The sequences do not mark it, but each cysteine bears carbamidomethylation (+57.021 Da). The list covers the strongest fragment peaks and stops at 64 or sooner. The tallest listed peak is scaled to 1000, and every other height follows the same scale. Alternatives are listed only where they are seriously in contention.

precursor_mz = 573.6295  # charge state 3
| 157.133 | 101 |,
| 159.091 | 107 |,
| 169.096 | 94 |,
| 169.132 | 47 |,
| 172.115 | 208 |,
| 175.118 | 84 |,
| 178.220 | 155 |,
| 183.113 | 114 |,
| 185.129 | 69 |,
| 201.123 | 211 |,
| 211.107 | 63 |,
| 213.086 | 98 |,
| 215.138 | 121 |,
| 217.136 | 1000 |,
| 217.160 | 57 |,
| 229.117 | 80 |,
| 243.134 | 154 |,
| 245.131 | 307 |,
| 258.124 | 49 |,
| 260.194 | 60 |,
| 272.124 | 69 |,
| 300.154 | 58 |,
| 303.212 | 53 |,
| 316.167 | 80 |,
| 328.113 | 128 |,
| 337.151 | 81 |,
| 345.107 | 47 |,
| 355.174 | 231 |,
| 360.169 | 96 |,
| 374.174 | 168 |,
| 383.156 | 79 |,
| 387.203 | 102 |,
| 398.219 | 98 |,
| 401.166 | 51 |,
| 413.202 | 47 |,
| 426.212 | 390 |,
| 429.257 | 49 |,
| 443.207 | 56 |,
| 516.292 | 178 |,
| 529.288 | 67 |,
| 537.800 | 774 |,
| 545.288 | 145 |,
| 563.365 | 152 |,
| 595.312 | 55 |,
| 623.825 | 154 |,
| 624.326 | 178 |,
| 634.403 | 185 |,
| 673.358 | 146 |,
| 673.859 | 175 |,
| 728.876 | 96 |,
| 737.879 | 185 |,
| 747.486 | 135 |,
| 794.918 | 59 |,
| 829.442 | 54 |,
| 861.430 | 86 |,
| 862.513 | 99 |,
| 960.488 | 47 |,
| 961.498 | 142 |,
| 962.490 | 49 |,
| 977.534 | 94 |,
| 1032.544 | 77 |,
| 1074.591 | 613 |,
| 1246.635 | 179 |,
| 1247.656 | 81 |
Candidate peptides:
#1 MLEVGDPDDLAFLRK (high, 99%)
Mods: none
Formula: C76H123N19O24S
Precursor error: -2.5 ppm
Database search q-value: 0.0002
Source protein: Mannosyl-oligosaccharide glucosidase (MOGS, Q13724)
Species: Homo sapiens
Cleavage: one end was not made by the enzyme
Ion assignments:
157.133 → int(LA-CO)
185.129 → int(LA)
201.123 → int(EV-CO)
211.107 → int(EV-H2O)
213.086 → int(DP)
215.138 → int(LE-CO)
217.136 → a2
229.117 → int(EV)
243.134 → int(LE)
245.131 → b2
272.124 → int(VGD)
300.154 → int(DLA)
303.212 → y2
328.113 → int(DPD)
374.174 → b3
401.166 → int(EVGD)
529.288 → y9-NH3 2+
537.800 → y9 2+
563.365 → y4
595.312 → y10 2+
623.825 → y11 2+
624.326 → y11 2+ 13C
634.403 → y5
673.358 → y12 2+
673.859 → y12 2+ 13C
728.876 → y13-H2O 2+
737.879 → y13 2+
747.486 → y6
862.513 → y7
977.534 → y8
1074.591 → y9
1246.635 → y11

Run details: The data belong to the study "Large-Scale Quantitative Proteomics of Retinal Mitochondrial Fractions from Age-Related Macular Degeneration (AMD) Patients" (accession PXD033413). The sample derives from Homo sapiens. Digestion of the proteins employed trypsin. Instrument = Orbitrap Fusion Lumos.